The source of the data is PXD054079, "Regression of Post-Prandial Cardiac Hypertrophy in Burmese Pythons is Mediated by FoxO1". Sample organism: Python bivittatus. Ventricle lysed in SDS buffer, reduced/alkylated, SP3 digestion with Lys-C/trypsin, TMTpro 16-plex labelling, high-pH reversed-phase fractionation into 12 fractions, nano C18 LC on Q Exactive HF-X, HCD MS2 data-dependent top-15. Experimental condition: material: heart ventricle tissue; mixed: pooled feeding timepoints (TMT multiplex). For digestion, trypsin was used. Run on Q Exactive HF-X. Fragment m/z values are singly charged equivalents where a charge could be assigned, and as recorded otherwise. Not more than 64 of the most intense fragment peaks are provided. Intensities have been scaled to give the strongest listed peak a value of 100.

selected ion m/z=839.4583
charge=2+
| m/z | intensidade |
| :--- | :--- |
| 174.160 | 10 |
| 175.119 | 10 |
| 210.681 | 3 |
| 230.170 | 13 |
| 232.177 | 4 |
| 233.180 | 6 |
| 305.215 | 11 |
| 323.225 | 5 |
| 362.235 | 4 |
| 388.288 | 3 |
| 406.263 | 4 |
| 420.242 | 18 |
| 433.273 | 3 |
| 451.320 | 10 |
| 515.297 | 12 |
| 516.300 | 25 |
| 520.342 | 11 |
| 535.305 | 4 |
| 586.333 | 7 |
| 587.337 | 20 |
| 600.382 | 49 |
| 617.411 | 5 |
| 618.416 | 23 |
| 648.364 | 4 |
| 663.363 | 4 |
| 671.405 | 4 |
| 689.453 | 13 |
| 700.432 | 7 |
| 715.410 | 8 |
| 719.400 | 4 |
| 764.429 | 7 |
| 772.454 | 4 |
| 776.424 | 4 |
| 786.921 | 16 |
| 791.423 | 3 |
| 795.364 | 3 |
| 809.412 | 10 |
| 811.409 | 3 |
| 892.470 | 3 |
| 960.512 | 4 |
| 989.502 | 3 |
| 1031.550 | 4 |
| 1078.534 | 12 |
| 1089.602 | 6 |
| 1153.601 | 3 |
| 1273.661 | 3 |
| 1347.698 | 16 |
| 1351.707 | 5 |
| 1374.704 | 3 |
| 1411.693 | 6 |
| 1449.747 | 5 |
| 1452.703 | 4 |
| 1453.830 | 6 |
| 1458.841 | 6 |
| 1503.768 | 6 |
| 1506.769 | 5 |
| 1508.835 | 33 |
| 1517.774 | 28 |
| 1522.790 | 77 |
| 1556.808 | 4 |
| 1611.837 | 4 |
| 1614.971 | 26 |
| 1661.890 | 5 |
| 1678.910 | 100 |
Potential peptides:
- [+304.2071]-TEQQTADQLLAR (90%)
PTMs: a TMTpro tag on the N-terminus
Chemical formula: C64[13C]7H121N19[15N]2O25
Calculated mass: 1676.9018 Da
Intensity explained: 15%
Cleavages seen: 8 of 11
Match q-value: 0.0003
Protein match: Laminin subunit gamma-1 (LAMC1, A0A9F2N4C2)
Taxon: Python bivittatus
Observed mass: 1676.902 Da
Order taken from the database: Q8-A11
Assigned peaks: y_1 (175.119); intact tag (305.215); b_1 (406.263); b_2 (535.305); y_5 (600.382); b_3 (663.363); y_6 (715.410); b_4 (791.423); b_5 (892.470); b_7 (1078.534)